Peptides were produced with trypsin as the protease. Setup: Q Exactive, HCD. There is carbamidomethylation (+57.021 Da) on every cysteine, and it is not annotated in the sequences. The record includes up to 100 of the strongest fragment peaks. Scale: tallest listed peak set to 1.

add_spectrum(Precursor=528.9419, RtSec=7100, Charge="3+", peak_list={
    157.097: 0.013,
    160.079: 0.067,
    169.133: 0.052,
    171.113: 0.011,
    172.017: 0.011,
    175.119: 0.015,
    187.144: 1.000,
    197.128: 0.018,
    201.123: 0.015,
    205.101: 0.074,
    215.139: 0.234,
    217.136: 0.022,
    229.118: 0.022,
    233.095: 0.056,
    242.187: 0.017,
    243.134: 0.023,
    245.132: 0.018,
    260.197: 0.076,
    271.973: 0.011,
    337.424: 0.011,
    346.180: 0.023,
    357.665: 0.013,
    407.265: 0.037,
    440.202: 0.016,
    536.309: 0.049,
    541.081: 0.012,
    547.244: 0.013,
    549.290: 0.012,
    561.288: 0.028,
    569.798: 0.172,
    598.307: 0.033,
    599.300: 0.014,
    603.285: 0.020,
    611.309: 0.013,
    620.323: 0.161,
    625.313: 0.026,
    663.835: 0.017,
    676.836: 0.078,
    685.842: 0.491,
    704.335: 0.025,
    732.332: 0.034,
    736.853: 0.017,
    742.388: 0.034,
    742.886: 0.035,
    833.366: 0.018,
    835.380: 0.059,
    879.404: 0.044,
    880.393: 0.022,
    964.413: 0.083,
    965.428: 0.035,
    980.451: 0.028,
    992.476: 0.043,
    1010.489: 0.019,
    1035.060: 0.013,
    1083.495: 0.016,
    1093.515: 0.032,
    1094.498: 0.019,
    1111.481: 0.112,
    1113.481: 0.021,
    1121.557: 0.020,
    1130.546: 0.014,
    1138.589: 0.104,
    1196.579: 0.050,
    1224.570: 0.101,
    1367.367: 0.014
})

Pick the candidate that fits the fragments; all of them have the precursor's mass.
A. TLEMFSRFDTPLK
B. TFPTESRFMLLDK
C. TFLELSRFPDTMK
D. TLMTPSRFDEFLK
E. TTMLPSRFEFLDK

Final answer: D, TLMTPSRFDEFLK.

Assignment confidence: almost certain
Matched peaks: 260.20 = y2, 407.27 = y3, 536.31 = y4, 1138.59 = y9, 569.80 = y9++, 620.32 = y10++, 685.84 = y11++, 742.39 = y12++, 215.14 = b2, 346.18 = b3, 242.19 = y2-H2O, 1121.56 = y9-NH3, 561.29 = y9-NH3++, 676.84 = y11-H2O++, 197.13 = b2-H2O, 187.14 = a2, 205.10 = internal MT-CO, 217.14 = internal LM-CO, 233.10 = internal MT, 245.13 = internal LM, 603.29 = internal PSRFD, 732.33 = internal PSRFDE, 742.89 = y12++ isotope